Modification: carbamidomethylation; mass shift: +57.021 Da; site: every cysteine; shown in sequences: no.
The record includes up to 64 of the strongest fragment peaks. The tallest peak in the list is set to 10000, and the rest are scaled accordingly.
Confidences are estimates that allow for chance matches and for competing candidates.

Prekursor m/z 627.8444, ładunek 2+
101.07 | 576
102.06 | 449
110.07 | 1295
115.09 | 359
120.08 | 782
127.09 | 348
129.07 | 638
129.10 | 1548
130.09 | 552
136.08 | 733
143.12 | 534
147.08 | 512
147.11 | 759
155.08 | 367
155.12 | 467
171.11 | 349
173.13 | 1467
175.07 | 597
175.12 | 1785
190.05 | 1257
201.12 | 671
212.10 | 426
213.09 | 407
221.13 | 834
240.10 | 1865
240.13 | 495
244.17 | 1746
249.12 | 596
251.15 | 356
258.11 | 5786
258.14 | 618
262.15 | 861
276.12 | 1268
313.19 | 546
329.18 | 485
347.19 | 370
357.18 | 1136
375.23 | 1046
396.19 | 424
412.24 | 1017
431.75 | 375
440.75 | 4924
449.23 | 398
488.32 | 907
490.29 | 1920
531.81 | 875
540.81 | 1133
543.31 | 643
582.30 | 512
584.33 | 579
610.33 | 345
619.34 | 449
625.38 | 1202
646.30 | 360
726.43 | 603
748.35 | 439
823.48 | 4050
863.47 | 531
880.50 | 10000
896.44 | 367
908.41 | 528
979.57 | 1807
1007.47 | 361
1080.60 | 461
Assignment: SSTVGPTHLLSR (secure)
Calculated mass: 1253.6728 Da | Cleavages seen: 11 of 11 | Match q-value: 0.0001 | Source protein: Rab11 family-interacting protein 2 (Rab11fip2, G3XA57) | Species: Mus musculus | Precursor neutral mass: 1253.674 Da
Assigned peaks: 110.07 is imm. H; 127.09 is int. GP-CO; 147.08 is a(2); 155.08 is int. GP; 173.13 is int. TV-CO; 175.07 is b(2); 175.12 is y(1); 201.12 is int. TV; 240.13 is int. TVG-H2O; 251.15 is int. HL; 258.11 is b(3)-H2O; 258.14 is int. TVG; 262.15 is y(2); 276.12 is b(3); 357.18 is b(4)-H2O; 375.23 is y(3); 412.24 is y(7)^2; 431.75 is y(8)-H2O^2; 440.75 is y(8)^2; 488.32 is y(4); 490.29 is y(9)^2; 531.81 is y(10)-H2O^2; 540.81 is y(10)^2; 584.33 is y(11)^2; 625.38 is y(5); 726.43 is y(6); 823.48 is y(7); 863.47 is y(8)-NH3; 880.50 is y(8); 979.57 is y(9)

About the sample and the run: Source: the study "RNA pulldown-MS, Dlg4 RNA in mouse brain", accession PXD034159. Derived from Mus musculus. The sample: material: brain lysate; extract: RNA pulldown eluate (biotin elution). enzyme=trypsin. The mass spectrometer used for acquisition was Q Exactive HF.